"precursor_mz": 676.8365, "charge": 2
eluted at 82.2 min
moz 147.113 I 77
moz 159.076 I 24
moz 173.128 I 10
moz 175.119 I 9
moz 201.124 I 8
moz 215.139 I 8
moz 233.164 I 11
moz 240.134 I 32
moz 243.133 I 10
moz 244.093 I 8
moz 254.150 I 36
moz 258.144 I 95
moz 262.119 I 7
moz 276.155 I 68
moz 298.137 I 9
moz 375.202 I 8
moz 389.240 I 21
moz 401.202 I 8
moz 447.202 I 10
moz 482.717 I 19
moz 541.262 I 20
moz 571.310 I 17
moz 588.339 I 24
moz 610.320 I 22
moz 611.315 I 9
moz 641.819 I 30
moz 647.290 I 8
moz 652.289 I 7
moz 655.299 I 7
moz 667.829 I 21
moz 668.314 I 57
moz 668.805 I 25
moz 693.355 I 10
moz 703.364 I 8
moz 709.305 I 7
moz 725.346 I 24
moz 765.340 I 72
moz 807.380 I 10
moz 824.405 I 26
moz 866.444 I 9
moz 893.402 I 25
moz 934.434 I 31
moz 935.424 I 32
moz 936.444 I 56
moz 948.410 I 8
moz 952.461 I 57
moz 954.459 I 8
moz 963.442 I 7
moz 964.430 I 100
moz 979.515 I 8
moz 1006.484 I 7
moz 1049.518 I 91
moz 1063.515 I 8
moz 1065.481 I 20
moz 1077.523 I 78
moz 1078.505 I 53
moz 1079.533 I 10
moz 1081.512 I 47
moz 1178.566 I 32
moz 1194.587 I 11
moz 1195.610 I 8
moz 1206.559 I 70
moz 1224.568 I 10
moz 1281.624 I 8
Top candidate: ASLEQVDQAIEK and a sodium ion in place of a proton (+21.982 Da), position not fixed by the fragments
Match probability: 90%
Precursor neutral mass: 1351.658 Da
Interpreted peaks:
y1	147.11
y2	276.16
y3	389.24
y5	588.34
y6	725.35
y7	824.41
y8	952.46
y9	1081.51
y9^2	541.26
y10	1194.59
y11	1281.62
b2	159.08
b4	401.20
b7	765.34
b8	893.40
b9	964.43
b10	1077.52
b11	1206.56
y2-H2O	258.14
y5-NH3	571.31
y7-NH3	807.38
y9-H2O	1063.52
b3-H2O	254.15
b6-H2O	610.32
b6-NH3	611.32
a9	936.44
a10	1049.52
a11	1178.57
prec-H2O^2	667.83
prec-NH3^2	668.31
internal-SL-CO	173.13
internal-SL	201.12
internal-LE-CO	215.14
internal-LE	243.13

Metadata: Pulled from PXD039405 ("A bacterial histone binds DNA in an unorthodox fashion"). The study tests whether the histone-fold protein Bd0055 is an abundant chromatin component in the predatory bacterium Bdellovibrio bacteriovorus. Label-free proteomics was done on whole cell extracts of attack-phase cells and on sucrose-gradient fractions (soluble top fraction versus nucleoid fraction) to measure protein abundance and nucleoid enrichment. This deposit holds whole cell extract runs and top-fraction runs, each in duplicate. Experimental condition: organism: Bdellovibrio bacteriovorus; material: cells; extract: whole cell extract; method: Q Exactive, HCD, 120 min gradient. Digest: trypsin. Fragmented using HCD.